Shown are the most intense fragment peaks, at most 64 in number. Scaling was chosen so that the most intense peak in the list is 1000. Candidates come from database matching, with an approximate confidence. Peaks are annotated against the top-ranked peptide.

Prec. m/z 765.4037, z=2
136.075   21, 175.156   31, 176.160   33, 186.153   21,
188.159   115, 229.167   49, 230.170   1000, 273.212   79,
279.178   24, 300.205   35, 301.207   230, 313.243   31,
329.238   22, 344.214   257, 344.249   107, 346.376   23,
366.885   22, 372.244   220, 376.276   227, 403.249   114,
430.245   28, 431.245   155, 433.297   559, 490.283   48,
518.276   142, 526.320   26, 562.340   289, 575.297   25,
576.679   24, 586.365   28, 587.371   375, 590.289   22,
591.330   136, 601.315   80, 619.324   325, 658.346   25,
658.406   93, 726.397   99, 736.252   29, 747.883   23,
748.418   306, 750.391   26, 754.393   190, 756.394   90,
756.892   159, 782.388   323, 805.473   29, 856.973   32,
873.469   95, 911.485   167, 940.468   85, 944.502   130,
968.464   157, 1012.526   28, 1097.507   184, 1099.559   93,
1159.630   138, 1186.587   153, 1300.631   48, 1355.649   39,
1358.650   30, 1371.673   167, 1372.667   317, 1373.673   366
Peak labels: 376.276 -> y1; 433.297 -> y2; 562.340 -> y3; 748.418 -> y4; 911.485 -> y5; 1012.526 -> y6; 1099.559 -> y7; 1186.587 -> y8; 344.214 -> b1; 431.245 -> b2; 518.276 -> b3; 619.324 -> b4; 782.388 -> b5; 968.464 -> b6; 1097.507 -> b7; 601.315 -> b4-H2O; 403.249 -> a2; 490.283 -> a3; 591.330 -> a4; 754.393 -> a5; 940.468 -> a6; 756.394 -> p-H2O++; 756.892 -> p-NH3++; 136.075 -> imm(Y); 230.170 -> cleaved tag
Match: [+229.1629]-NSSTYWEGK[+229.1629]
Chance of being right: 99%
Competing matches: -
Modified residues: a TMT 6/10/11-plex tag on the N-terminus and a TMT 6/10/11-plex tag on K9 | Molecular formula: C63[13C]8H106N14[15N]2O21 | Calculated mass: 1528.7928 Da | Mass error: +0.1 ppm | Matched intensity: 62% | Source protein: Threonine--tRNA ligase 1, cytoplasmic (TARS1, P26639) | Protein positions: 280-288 | Protein's organism: Homo sapiens

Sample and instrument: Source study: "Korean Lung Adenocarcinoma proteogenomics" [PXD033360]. The specimen is from Homo sapiens. The sample: material: lung tissue; clinical group: never-smoker lung adenocarcinoma without EGFR or ALK alteration; extract: tryptic peptides, high-pH reversed-phase fraction, global proteome; fraction: 18. The protease here was trypsin. The spectra come from Q Exactive, and fragmentation was by HCD.